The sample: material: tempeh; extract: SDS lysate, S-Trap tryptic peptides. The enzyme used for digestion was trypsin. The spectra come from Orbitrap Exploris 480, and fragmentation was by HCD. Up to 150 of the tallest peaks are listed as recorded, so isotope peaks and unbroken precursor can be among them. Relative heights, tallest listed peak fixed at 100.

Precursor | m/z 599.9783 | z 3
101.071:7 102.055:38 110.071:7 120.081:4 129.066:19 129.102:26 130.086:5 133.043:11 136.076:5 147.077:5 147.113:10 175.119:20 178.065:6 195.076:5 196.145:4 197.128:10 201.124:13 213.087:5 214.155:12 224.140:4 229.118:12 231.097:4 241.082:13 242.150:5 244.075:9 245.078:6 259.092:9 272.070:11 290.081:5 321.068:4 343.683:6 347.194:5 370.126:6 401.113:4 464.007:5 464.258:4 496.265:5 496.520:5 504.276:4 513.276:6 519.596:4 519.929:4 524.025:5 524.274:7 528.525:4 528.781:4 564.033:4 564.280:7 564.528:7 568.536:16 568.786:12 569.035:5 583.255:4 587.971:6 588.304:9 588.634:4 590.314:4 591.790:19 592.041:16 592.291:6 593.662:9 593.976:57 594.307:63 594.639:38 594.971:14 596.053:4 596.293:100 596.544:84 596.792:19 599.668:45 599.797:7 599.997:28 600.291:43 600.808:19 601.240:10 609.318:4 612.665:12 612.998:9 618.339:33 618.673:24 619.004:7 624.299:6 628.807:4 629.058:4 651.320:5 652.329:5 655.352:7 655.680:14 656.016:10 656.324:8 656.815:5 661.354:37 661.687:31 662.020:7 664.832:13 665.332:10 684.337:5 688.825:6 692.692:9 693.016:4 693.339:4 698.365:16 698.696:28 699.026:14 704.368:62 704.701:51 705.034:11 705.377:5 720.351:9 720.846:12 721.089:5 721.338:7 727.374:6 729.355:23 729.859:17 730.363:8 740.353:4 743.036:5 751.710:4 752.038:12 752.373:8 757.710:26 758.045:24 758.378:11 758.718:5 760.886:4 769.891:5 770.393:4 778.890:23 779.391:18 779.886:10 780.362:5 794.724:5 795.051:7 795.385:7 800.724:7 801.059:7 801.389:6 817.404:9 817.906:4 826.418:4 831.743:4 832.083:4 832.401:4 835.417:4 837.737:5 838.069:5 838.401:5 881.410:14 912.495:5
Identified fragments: a1 at 101.071 | imm(E) at 102.055 | imm(H) at 110.071 | y1-H2O at 129.102 | y1-NH3 at 130.086 | y1 at 147.113 | a2 at 214.155 | b2-H2O at 224.140 | b2 at 242.150 | y3 at 347.194 | y13^3+ at 519.596 | y13^3+ 13C at 519.929 | y5 at 590.314 | y10-NH3^2+ at 591.790 | y10-NH3^2+ 13C at 592.291 | p-H2O^3+ at 593.976 | p-H2O^3+ 13C at 594.307 | p-H2O^3+ 13C2 at 594.639 | p-H2O^3+ 13C3 at 594.971 | b10-NH3^2+ at 596.293 | b10-NH3^2+ 13C at 596.792 | y11-NH3^2+ at 656.324 | y11^2+ at 664.832 | y11^2+ 13C at 665.332 | y12-H2O^2+ at 720.351 | y12-NH3^2+ at 720.846 | y6 at 727.374 | y12^2+ at 729.355 | y12^2+ 13C at 729.859 | y12^2+ 13C2 at 730.363 | y13-H2O^2+ at 769.891 | y13-H2O^2+ 13C at 770.393 | y13^2+ at 778.890 | y13^2+ 13C at 779.391 | b14-H2O^2+ at 817.404 | b14-H2O^2+ 13C at 817.906 | b14^2+ at 826.418 | y8 at 912.495
Best match: QLVEETWGKHKDAEK
Assignment confidence: almost certain, 99%
Modifications: none
Elemental formula: C79H124N22O26
Theoretical neutral mass: 1796.9057 Da
Intensity explained: 34%
Cleavages seen: 8 of 14
Neutral mass: 1796.913 Da
Stretches of unproven order: Q1-L2, E5-W7, G8-K9, K11-D12, A13-E14